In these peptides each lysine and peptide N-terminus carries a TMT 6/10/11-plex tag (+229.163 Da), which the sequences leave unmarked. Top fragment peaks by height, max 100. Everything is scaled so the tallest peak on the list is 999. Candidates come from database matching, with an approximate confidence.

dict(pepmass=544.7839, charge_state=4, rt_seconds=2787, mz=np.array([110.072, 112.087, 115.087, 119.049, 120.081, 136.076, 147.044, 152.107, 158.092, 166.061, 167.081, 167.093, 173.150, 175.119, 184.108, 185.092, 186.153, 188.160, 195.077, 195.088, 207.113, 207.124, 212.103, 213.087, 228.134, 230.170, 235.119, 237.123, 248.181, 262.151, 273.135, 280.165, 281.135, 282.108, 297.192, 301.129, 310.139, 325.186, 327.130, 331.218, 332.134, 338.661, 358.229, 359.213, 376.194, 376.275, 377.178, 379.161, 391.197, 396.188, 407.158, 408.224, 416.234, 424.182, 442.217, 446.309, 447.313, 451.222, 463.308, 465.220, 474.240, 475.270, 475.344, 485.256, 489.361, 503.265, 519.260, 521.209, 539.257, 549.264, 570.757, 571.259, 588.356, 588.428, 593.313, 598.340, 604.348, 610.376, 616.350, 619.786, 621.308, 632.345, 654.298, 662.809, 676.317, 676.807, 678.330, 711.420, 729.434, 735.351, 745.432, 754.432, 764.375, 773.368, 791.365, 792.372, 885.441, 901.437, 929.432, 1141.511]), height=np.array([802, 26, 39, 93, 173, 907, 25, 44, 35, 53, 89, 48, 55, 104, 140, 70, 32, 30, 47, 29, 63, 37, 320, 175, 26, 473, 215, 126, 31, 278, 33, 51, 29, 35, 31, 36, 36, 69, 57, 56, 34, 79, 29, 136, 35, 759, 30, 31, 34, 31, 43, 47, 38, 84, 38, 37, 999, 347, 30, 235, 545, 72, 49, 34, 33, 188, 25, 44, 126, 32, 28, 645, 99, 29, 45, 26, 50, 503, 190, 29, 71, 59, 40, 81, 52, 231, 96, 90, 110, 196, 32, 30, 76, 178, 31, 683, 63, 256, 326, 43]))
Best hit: EDFGGGHPDPNLTYAK
Match probability: 99%
Mods: only the fixed ones; Molecular formula: C92[13C]8H148N22[15N]2O30; Calculated mass: 2175.1002 Da; Precursor mass error: +2.9 ppm; Share of listed intensity explained: 71%; Precursor neutral mass: 2175.106 Da
Peak labels: 376.275 (y1 +K), 447.313 (y2 +A), 610.376 (y3 +Y), 711.420 (y4 +T), 359.213 (b1 +E), 474.240 (b2 +D), 621.308 (b3 +F), 678.330 (b4 +G), 735.351 (b5 +G), 792.372 (b6 +G), 929.432 (b7 +H), 465.220 (b7(2+)), 1141.511 (b9 +PD), 571.259 (b9(2+)), 619.786 (b10(2+) +P), 676.807 (b11(2+) +N), 331.218 (a1), 593.313 (a3), 764.375 (a6), 901.437 (a7), 167.093 (int(GH-CO)), 184.108 (int(PN-CO)), 185.092 (int(PD-CO)), 195.088 (int(GH)), 207.124 (int(HP-CO)), 212.103 (int(PN)), 213.087 (int(PD)), 228.134 (int(NL)), 235.119 (int(HP)), 310.139 (int(PDP)), 325.186 (int(PNL)), 327.130 (int(DPN)), 424.182 (int(PDPN)), 110.072 (imm(H)), 120.081 (imm(F)), 136.076 (imm(Y)), 230.170 (cleaved tag)

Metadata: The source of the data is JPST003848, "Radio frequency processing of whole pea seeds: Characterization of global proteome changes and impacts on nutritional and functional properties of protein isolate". Derived from Lathyrus oleraceus subsp. oleraceus. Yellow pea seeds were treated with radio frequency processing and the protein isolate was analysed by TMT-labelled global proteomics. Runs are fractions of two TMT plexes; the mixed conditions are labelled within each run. Digest: trypsin. The peptide ions were fragmented by HCD; the mass spectrometer was Q Exactive.